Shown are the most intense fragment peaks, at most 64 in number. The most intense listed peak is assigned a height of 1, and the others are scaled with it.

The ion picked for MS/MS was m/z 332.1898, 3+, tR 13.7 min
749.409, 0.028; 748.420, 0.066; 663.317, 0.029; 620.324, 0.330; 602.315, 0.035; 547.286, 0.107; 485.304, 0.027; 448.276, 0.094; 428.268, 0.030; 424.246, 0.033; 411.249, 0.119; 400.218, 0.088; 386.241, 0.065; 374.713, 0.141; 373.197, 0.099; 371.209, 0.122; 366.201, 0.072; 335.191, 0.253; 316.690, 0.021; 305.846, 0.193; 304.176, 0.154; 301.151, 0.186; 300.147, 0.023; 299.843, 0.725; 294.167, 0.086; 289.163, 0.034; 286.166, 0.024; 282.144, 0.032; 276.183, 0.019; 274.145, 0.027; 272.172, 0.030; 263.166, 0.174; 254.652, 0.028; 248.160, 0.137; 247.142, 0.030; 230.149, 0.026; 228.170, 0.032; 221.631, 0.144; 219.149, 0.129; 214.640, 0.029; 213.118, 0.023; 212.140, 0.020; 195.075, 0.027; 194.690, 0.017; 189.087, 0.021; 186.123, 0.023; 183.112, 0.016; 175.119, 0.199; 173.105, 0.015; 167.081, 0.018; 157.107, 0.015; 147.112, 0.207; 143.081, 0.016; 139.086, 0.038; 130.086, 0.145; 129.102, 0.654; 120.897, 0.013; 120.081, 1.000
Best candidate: FVKGDISTK, firm
Molecular formula: C45H75N11O14
Calculated monoisotopic mass: 993.5495 Da
Intensity explained: 59%
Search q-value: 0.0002
Protein: Propionyl-CoA carboxylase alpha chain, mitochondrial (PCCA, P05165)
Taxon: Homo sapiens
Residues the ladder does not order: G4-D5
Annotation:
749.409, 0.028 <?>; 748.420, 0.066 <y7+>; 663.317, 0.029 <?>; 620.324, 0.330 <y6+>; 602.315, 0.035 <y6-H2O+>; 547.286, 0.107 <b5+>; 485.304, 0.027 <?>; 448.276, 0.094 <y4+>; 428.268, 0.030 <?>; 424.246, 0.033 <y8++>; 411.249, 0.119 <?>; 400.218, 0.088 <internal-VKGD>; 386.241, 0.065 <?>; 374.713, 0.141 <y7++>; 373.197, 0.099 <?>; 371.209, 0.122 <?>; 366.201, 0.072 <y7-NH3++>; 335.191, 0.253 <y3+>; 316.690, 0.021 <?>; 305.846, 0.193 <?>; 304.176, 0.154 <?>; 301.151, 0.186 <internal-KGD>; 300.147, 0.023 <?>; 299.843, 0.725 <?>; 294.167, 0.086 <?>; 289.163, 0.034 <?>; 286.166, 0.024 <?>; 282.144, 0.032 <?>; 276.183, 0.019 <?>; 274.145, 0.027 <b5++>; 272.172, 0.030 <?>; 263.166, 0.174 <?>; 254.652, 0.028 <?>; 248.160, 0.137 <y2+>; 247.142, 0.030 <b2+>; 230.149, 0.026 <y2-H2O+>; 228.170, 0.032 <internal-VK>; 221.631, 0.144 <?>; 219.149, 0.129 <a2+>; 214.640, 0.029 <?>; 213.118, 0.023 <?>; 212.140, 0.020 <?>; 195.075, 0.027 <?>; 194.690, 0.017 <?>; 189.087, 0.021 <internal-ST>; 186.123, 0.023 <internal-KG>; 183.112, 0.016 <?>; 175.119, 0.199 <?>; 173.105, 0.015 <?>; 167.081, 0.018 <?>; 157.107, 0.015 <?>; 147.112, 0.207 <y1+>; 143.081, 0.016 <?>; 139.086, 0.038 <?>; 130.086, 0.145 <y1-NH3+>; 129.102, 0.654 <y1-H2O+>; 120.897, 0.013 <?>; 120.081, 1.000 <imm(F)>

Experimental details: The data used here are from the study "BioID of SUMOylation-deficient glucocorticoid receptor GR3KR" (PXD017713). The material is from Homo sapiens. Digestion protease: trypsin. Acquired on LTQ Orbitrap Elite with HCD.